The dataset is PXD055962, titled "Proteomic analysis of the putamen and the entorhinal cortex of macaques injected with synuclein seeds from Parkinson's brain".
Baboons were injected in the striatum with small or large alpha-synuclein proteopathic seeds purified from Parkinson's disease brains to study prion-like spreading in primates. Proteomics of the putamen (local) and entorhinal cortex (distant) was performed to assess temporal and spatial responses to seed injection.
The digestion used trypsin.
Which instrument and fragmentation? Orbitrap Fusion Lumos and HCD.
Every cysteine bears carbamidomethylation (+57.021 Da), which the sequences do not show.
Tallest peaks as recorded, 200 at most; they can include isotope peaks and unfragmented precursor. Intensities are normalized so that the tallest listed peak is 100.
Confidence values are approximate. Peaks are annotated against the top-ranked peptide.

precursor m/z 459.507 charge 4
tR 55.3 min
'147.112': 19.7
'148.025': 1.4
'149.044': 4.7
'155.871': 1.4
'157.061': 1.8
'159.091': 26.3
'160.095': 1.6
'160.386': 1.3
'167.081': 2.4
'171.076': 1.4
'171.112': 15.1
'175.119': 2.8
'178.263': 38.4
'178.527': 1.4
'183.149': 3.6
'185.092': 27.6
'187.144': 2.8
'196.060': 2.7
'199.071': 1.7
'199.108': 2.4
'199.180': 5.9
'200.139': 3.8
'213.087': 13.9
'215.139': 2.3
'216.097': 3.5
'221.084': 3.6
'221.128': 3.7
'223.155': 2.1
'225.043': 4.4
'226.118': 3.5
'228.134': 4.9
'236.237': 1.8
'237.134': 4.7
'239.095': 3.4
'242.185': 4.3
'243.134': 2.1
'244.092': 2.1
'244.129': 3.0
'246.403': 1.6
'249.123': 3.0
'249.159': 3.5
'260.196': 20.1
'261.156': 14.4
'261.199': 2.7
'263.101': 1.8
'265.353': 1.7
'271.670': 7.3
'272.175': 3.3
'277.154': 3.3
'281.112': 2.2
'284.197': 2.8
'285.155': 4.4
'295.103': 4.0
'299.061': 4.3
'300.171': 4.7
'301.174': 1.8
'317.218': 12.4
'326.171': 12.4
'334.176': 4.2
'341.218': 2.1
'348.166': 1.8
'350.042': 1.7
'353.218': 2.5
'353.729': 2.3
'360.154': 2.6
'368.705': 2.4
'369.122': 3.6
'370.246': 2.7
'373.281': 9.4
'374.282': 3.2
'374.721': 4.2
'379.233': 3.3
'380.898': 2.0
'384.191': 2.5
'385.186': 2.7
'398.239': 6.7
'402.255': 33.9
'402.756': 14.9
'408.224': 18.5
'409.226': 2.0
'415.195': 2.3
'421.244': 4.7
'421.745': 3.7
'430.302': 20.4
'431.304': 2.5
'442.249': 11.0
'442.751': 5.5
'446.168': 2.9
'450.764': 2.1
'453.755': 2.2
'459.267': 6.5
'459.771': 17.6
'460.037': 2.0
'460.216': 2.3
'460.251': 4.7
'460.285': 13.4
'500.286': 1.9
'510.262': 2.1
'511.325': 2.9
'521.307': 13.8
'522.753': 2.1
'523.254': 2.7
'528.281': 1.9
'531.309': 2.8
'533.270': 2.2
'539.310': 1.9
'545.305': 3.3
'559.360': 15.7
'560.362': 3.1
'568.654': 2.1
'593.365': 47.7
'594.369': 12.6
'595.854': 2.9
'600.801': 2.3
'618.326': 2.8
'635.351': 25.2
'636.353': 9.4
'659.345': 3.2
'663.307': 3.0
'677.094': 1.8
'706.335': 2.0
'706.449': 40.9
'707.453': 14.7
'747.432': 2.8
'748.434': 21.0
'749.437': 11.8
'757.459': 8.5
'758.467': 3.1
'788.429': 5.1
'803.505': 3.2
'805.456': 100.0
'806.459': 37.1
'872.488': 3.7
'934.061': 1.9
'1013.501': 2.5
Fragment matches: {"147.112": "y1 +K", "260.196": "y2 +I", "373.281": "y3 +I", "187.144": "y3^2", "559.360": "y4 +W", "757.459": "y6 +PT", "379.233": "y6^2", "872.488": "y7 +D", "531.309": "y13^3", "244.092": "b2 +NE", "242.185": "y2-18", "271.670": "y4-17^2", "216.097": "a2", "159.091": "immonium W", "160.095": "immonium W isotope", "261.199": "y2 isotope", "374.282": "y3 isotope", "560.362": "y4 isotope", "758.467": "y6 isotope"}
Hits:
1. NEVHLEIKDPTWIIK [0.99]
Formula: C85H135N21O24
Monoisotopic mass: 1833.9989 Da
Bonds covered: 7 of 14
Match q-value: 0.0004
Probable co-eluting peptide: IGLNLFNK, charge 2, m/z 459.77; its peaks: b2 171.112, y2 261.156, b3 284.197, b4 398.239, y3 408.224, b5 511.325, y4 521.307, y5 635.351, y6 748.434, y7 805.456